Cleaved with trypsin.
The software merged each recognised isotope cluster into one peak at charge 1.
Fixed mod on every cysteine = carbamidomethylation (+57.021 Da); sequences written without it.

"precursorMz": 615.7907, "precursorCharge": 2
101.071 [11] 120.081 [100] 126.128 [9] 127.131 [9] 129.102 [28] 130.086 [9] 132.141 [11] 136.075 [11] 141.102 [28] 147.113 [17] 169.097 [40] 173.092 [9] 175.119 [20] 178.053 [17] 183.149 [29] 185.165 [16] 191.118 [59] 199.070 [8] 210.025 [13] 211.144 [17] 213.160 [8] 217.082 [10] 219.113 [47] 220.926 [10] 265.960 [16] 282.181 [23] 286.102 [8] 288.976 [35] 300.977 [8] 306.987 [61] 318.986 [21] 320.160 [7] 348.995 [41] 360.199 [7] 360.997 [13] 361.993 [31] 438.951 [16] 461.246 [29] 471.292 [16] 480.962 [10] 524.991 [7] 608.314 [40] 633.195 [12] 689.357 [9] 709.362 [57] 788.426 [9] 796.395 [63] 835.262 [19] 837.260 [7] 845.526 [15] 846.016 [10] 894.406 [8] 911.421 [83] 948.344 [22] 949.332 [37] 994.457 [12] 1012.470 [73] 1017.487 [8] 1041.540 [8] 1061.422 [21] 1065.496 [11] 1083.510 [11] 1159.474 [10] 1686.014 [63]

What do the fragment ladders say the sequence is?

Neutral precursor mass: 1229.567 Da, from m/z 615.7907 at charge 2+.

In the y series, reading runs from the C-terminus and begins at water plus a proton (19.018):
y1 175.119: +156.101 = R
y3 360.199: +185.080 = a mass that would fit A + N, or G + Q
y4 461.246: +101.047 = T
y5 608.314: +147.068 = F
y6 709.362: +101.048 = T
y7 796.395: +87.033 = S
y8 911.421: +115.026 = perhaps D
y9 1012.470: +101.049 = T
y10 1083.510: +71.040 = A
Remaining mass between the last y ion and MH+: 147.06 = F

The b-ion series, read from the N-terminus, with a start of 1.007 (one proton):
b2 219.113: +218.106 = a mass that would fit A + F
b3 320.160: +101.047 = T

Sequence with mass gaps: FAT<115.026>STFT<185.080>R.

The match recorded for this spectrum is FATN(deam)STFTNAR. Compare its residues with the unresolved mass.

- N(deam): calculated 115.027, observed 115.026
- NA: calculated 185.080, observed 185.080
Calculated mass 1229.568 Da; observed 1229.567 Da.

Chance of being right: 0.99
Interpreted peaks: 120.08: Imm-F, 911.42: y8, 1012.47: y9, 796.40: y7, 191.12: a2, 709.36: y6, 219.11: b2, 608.31: y5, 461.25: y4, 175.12: y1, 994.46: y9-H2O, 1065.50: y10-H2O, 1083.51: y10, 217.08: internal TN(deam), 173.09: internal AT, 199.07: internal TN(deam)-H2O, 320.16: b3, 360.20: y3